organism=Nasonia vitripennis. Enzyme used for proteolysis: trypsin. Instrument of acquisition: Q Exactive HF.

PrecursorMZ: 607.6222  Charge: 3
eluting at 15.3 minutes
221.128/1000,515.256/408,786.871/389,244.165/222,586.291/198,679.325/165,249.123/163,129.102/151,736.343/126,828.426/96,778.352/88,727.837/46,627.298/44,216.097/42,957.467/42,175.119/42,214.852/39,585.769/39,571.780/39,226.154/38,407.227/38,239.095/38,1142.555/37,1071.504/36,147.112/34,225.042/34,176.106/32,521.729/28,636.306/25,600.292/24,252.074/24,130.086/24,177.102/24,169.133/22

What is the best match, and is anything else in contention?
TFTNSQANENKAPNER
Certainty: secure, 99%

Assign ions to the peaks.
{"175.119": "y1", "216.097": "internal TN", "221.128": "a2", "249.123": "b2", "515.256": "y4", "571.780": "y10²⁺", "586.291": "y5", "627.298": "y11-NH3²⁺", "679.325": "y12²⁺", "727.837": "y13-NH3²⁺", "736.343": "y13²⁺", "778.352": "y14-NH3²⁺", "786.871": "y14²⁺", "828.426": "y7", "957.467": "y8", "1071.504": "y9", "1142.555": "y10"}

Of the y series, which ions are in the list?
y1, y4, y5, y7, y8, y9, y10, y12, y13 and y14.

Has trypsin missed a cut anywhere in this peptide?
1, C-terminal to K11.

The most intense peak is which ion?
That's a2 at m/z 221.128, in other words the first 2 residues (TF), charge 1+, minus CO.

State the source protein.
Protein CASC3 (A0A7M7IMP3), residues 265 to 280 (not unique: other genes encoding it, 1).